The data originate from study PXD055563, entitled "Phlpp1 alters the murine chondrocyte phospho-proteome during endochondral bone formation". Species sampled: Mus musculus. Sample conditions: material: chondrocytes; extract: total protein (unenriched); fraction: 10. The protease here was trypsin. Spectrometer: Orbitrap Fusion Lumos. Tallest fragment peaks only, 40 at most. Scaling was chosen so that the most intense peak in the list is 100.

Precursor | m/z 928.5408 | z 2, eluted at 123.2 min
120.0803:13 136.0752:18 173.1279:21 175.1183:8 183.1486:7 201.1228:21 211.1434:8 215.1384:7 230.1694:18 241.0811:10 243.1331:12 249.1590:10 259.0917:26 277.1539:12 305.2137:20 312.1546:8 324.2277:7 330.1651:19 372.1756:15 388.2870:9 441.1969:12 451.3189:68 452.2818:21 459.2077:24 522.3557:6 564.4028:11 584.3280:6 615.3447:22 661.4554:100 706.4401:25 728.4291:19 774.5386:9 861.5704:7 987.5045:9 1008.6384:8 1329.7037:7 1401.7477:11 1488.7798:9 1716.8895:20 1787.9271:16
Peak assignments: Imm-F 120.0803 | Imm-Y 136.0752 | a2 173.1279 | int LP-CO 183.1486 | b2 201.1228 | int LP 211.1434 | int LE-CO 215.1384 | int EE-H2O 241.0811 | int LE 243.1331 | int IY-CO 249.1590 | int EE 259.0917 | int IY 277.1539 | tag ion 305.2137 | b3-H2O 312.1546 | int LPI 324.2277 | b3 330.1651 | int LEE 372.1756 | b4-H2O 441.1969 | y1 451.3189 | b4 459.2077 | y2 564.4028 | y3 661.4554 | y4 774.5386 | y5 861.5704 | y6 1008.6384
Candidate: SLEEIYLFSLPIK(tmtpro), very high, 99%
Modified residues: a TMTpro tag on K13
Calculated mass: 1855.0667 Da
Precursor mass error: +0.2 ppm
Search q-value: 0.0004
Source protein: Small ribosomal subunit protein uS5 (Rps2, P25444)